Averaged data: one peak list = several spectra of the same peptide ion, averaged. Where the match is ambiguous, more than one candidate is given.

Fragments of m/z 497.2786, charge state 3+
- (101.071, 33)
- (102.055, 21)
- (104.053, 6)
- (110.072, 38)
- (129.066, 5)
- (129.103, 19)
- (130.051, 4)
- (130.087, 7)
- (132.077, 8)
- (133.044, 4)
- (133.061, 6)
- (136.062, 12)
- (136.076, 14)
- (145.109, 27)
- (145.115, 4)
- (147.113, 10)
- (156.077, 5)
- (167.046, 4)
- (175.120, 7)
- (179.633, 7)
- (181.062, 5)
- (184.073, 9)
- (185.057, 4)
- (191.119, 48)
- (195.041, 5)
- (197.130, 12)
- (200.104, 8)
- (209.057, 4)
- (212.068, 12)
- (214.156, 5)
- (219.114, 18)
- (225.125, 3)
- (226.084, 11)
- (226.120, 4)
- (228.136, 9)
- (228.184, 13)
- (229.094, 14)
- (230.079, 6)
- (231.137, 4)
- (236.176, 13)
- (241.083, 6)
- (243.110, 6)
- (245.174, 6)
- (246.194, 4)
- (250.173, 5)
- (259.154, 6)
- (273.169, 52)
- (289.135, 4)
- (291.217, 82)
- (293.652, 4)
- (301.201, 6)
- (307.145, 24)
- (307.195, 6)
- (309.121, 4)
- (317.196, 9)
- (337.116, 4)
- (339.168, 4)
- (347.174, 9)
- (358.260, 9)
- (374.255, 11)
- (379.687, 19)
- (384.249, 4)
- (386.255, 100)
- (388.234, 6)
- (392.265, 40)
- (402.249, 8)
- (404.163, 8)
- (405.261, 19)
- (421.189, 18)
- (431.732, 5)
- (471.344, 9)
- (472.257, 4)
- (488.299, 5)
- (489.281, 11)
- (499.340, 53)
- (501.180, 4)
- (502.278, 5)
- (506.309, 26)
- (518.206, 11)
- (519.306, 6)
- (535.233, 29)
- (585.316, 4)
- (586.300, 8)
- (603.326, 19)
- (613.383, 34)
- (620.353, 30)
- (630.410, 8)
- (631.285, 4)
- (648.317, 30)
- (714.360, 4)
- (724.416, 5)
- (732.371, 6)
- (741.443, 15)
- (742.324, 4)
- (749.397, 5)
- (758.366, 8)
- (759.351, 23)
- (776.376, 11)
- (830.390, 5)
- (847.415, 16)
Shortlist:
1. (+144.10)-QIINQENNTK(+144.10) | 0.99
PTMs: an iTRAQ 4-plex tag on the N-terminus and an iTRAQ 4-plex tag on K10; Molecular formula: C57[13C]6H108N18[15N]2O21
Peak labels: 291.217 is y1, 392.265 is y2, 506.309 is y3, 620.353 is y4, 749.397 is y5, 273.169 is b1, 386.255 is b2, 499.340 is b3, 613.383 is b4, 741.443 is b5, 374.255 is y2-18, 488.299 is y3-18, 489.281 is y3-17, 603.326 is y4-17, 732.371 is y5-17, 724.416 is b5-17, 245.174 is a1, 358.260 is a2, 471.344 is a3, 101.071 is imm(Q), 102.055 is imm(E), 145.109 is cleaved tag

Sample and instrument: Material from Plasmodium falciparum was analysed. Fragmentation was carried out by HCD.